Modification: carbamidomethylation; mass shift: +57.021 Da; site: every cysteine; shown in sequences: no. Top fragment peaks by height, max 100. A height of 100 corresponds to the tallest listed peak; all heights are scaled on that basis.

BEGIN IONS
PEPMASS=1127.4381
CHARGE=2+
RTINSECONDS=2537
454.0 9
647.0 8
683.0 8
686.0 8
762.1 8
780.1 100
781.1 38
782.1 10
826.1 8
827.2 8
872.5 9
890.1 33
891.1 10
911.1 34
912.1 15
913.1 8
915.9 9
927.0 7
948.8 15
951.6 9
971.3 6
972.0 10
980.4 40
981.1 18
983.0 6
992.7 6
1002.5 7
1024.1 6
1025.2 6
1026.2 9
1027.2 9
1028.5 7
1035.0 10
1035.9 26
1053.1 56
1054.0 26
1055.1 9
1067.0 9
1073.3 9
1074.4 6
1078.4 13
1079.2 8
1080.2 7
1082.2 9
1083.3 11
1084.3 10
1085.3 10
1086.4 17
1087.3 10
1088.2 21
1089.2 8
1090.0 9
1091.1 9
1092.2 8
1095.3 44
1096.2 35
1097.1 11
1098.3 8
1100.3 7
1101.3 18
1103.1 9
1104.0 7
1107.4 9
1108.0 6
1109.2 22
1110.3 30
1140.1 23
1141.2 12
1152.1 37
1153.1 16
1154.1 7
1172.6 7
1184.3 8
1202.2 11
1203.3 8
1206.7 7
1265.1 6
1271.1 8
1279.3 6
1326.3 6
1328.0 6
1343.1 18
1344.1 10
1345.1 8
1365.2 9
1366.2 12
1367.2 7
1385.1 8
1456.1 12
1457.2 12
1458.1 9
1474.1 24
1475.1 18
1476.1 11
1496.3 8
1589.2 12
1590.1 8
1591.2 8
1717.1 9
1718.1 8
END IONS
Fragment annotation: 454.0 y4, 683.0 y7 +GGD, 780.1 y8 +P, 911.1 y9 +M, 1026.2 y10 +D, 1083.3 y11 +G, 1140.1 y12 +G, 1271.1 y13 +M, 1385.1 y14 +N, 1589.2 y16 +GM(+15.99), 951.6 y21^2, 980.4 y22^2 +G, 983.0 b11, 1343.1 b15, 1474.1 b16 +M, 762.1 y8-H2O, 647.0 b8-H2O, 1326.3 b15-NH3, 1456.1 b16-H2O, 1457.2 b16-NH3, 781.1 y8 isotope, 912.1 y9 isotope, 1141.2 y12 isotope, 1344.1 b15 isotope, 1458.1 b16-NH3 isotope, 1475.1 b16 isotope, 1590.1 y16 isotope
Putative peptide: MYGGGAGAGM(+15.99)NMGGDMPGGDYSGK (prob. 0.90); or MYGGGAGAGMNM(+15.99)GGDMPGGDYSGK (prob. 0.10)
Bonds covered: 12 of 23; Precursor neutral mass: 2252.862 Da; Order not fixed by the main ion series: M1-Y2, G4-A8, G9-M10, G18-D20, Y21-K24

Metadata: The peptides result from digestion with trypsin. Fragmented using CID. The fragment scans are low resolution (about ±0.5 m/z).